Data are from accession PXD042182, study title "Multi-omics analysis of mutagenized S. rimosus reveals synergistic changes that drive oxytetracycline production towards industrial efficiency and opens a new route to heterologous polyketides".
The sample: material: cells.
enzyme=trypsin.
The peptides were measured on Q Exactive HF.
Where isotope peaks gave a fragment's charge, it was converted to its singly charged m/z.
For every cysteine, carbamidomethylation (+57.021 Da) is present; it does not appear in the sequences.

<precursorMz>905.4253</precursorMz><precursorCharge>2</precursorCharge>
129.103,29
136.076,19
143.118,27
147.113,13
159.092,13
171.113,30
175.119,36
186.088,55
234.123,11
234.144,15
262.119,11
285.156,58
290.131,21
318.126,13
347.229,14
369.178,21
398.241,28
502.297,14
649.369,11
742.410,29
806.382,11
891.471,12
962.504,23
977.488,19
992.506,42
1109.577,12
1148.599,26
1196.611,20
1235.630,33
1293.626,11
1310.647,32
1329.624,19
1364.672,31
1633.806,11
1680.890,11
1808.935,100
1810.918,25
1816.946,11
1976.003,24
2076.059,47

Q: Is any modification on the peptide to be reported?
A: The answer is no.

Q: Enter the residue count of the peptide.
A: The peptide is 15 residues long.

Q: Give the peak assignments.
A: {"136.076": "immonium Y", "159.092": "immonium W", "175.119": "y1", "290.131": "a2", "318.126": "b2", "742.410": "y6", "992.506": "y8", "1148.599": "y10", "1235.630": "y11", "1364.672": "y12"}

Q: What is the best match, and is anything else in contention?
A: MWQESGVSYPELIDR (99%)

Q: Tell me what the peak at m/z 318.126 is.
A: For m/z 318.126, the assignment is b2: the first 2 residues (MW), charge 1+.

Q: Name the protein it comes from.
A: D-alanine--D-alanine ligase (ddl, A0ABY3YZ19), residues 353 to 367.

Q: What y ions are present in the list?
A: y1, y6, y8, y10, y11 and y12.

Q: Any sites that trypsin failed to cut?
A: Missed sites: 0.